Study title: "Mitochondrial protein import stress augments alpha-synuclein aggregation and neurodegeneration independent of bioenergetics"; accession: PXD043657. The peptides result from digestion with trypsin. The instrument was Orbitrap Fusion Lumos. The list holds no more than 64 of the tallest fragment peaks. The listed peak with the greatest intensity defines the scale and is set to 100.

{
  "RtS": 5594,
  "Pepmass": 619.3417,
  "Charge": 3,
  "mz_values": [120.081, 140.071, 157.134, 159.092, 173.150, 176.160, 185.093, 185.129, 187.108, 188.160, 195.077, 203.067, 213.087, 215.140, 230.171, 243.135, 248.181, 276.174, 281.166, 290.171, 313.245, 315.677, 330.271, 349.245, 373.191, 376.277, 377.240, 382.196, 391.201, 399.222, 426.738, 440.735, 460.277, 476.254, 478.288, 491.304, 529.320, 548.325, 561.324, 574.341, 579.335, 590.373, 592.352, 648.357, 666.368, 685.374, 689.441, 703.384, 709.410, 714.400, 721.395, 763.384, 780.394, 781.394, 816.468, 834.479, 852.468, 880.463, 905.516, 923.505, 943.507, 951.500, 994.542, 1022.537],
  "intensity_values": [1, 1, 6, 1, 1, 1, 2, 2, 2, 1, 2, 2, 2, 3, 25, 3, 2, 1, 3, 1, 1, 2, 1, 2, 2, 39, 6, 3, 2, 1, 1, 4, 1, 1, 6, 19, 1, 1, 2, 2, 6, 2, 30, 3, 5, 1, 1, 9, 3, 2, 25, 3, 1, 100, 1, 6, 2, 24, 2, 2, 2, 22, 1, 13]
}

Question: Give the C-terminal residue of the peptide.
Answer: Lysine, i.e. K.

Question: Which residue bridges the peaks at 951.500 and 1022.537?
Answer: Spacing 71.037 -> alanine (A), residue mass 71.037.

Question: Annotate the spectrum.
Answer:
m/z 781.394: b5
m/z 376.277: y1
m/z 592.352: y3
m/z 721.395: y4
m/z 230.171: cleaved tag
m/z 880.463: b6
m/z 951.500: b7
m/z 491.304: y2
m/z 1022.537: b8
m/z 703.384: y4-18
m/z 478.288: b2
m/z 157.134: AI-28 internal
m/z 377.240: b1
m/z 834.479: y5
m/z 579.335: b3
m/z 666.368: b4
m/z 215.140: IE-28 internal
m/z 648.357: b4-18
m/z 763.384: b5-18
m/z 243.135: IE internal
m/z 852.468: a6
m/z 905.516: y6
m/z 185.129: AI internal
m/z 349.245: a1
m/z 203.067: SD internal
m/z 574.341: y3-18
m/z 561.324: b3-18
m/z 923.505: a7
m/z 460.277: b2-18
m/z 816.468: y5-18
m/z 994.542: a8
m/z 120.081: immonium F

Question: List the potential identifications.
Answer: [TMT6plex]-FTTSDVAAIETDK[TMT6plex]
Posterior probability: 0.99

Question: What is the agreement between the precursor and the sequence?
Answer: Calculation gives m/z 619.3400, hence an error of +2.8 ppm.

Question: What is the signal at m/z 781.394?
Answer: The peak at m/z 781.394 is assigned to b5, which represents the first 5 residues (FTTSD), charge 1+.